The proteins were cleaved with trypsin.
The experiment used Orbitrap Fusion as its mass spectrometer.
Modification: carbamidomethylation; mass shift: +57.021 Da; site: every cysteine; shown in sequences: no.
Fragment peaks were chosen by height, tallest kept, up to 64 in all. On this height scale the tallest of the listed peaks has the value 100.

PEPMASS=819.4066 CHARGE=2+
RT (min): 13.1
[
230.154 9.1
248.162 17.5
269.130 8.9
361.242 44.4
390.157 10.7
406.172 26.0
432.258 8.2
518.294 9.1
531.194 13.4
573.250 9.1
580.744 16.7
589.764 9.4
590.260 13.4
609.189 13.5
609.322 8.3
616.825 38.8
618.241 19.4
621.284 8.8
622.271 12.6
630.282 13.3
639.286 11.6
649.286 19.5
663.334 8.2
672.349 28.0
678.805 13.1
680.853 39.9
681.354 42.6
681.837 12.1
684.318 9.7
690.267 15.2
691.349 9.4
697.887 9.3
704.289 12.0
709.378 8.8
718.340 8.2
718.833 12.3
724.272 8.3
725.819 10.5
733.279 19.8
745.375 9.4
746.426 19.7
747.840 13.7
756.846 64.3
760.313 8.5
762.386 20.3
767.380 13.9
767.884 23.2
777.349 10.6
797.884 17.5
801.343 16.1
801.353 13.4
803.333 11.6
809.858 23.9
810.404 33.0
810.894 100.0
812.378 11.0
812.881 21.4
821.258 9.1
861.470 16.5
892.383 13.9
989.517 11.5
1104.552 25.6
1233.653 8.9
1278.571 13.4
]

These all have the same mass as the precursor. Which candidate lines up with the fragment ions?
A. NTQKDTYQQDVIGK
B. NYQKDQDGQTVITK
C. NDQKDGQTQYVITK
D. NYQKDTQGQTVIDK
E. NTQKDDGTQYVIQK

Candidate B. b and y ions matched in the spectrum: 1 for A, 15 for B, 5 for C, 7 for D and 1 for E.

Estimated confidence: near certain, 99%
Peak identities:
y2: 248.162
y3: 361.242
y7: 746.426
y8: 861.470
y9: 989.517
y10: 1104.552
y11++: 616.825
y12++: 680.853
y13++: 762.386
b3: 406.172
b5: 649.286
b6: 777.349
b7: 892.383
b10++: 589.764
b11++: 639.286
y2-H2O: 230.154
y12-NH3++: 672.349
b6-NH3: 760.313
b10-H2O++: 580.744
b11-H2O++: 630.282
precursor-H2O++: 810.404
precursor-NH3++: 810.894
b10++ isotope: 590.260
y12++ isotope: 681.354